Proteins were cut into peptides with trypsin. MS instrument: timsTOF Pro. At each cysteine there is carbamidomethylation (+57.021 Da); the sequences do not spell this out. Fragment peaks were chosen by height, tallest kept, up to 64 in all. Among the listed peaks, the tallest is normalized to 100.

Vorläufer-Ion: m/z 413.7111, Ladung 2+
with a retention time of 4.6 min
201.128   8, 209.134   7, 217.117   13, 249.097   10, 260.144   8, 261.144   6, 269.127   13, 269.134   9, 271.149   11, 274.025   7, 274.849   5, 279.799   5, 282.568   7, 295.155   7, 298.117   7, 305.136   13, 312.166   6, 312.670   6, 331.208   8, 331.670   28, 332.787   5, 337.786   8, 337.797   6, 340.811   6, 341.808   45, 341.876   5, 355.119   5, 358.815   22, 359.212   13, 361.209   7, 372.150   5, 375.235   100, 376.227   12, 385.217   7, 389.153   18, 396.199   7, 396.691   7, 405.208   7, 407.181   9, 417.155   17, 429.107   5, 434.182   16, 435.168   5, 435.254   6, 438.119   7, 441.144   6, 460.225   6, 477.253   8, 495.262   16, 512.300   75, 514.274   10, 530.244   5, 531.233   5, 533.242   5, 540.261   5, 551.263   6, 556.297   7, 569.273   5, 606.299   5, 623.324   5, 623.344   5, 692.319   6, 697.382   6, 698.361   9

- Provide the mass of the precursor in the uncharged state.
  Subtract 1.00728 from the m/z and multiply the result by 2: 825.408 Da.

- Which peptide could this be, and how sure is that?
  EGQHVTR (prob. 0.95)

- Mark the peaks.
  312.166 y5-NH3++; 375.235 y3+; 434.182 b4-H2O+; 435.168 b4-NH3+; 495.262 y4-NH3+; 512.300 y4+; 533.242 b5-H2O+; 551.263 b5+; 623.324 y5-NH3+; 697.382 y6+

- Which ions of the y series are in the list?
  y3, y4 and y6.

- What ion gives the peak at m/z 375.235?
  Assignment for m/z 375.235: y3+, i.e. the last 3 residues (VTR), charge 1+.

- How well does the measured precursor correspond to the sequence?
  The theoretical value, m/z 413.7119, yields a relative error of -2.0 ppm.

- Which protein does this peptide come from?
  Histidine utilization repressor (CCNA_01013, A0A0H3C748), residues 209 to 215.